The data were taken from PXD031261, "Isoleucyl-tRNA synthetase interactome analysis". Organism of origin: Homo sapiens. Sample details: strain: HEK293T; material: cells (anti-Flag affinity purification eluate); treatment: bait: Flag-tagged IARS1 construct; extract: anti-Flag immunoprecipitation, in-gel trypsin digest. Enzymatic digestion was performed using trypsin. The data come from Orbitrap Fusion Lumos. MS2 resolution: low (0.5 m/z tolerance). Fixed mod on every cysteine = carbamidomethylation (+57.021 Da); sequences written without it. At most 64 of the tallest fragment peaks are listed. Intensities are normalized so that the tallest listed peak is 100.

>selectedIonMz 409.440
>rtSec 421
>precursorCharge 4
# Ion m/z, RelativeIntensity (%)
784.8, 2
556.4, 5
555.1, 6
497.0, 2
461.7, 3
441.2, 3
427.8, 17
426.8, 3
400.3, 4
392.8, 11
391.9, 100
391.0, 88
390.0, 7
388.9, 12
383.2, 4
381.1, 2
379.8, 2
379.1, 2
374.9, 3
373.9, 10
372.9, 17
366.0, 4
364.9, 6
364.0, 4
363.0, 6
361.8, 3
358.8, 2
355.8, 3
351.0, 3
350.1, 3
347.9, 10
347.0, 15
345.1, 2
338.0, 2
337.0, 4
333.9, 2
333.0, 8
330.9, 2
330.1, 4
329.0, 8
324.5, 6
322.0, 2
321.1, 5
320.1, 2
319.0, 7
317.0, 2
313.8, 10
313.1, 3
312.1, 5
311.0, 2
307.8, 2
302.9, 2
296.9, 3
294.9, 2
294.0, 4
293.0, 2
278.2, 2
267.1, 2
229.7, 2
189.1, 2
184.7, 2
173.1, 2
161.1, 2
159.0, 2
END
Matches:
#1 SRADAGHAGVSANM[+15.9949]M[+15.9949]K 0.90
Modified residues: oxidation on M14 and oxidation on M15
Elemental formula: C63H107N23O24S2
Bond coverage: 3 of 15
Organism: Homo sapiens
Stretches of unproven order: S1-S11, M14-K16
Assignments:
mz,ion
313.8,y5++
441.2,y3
555.1,y4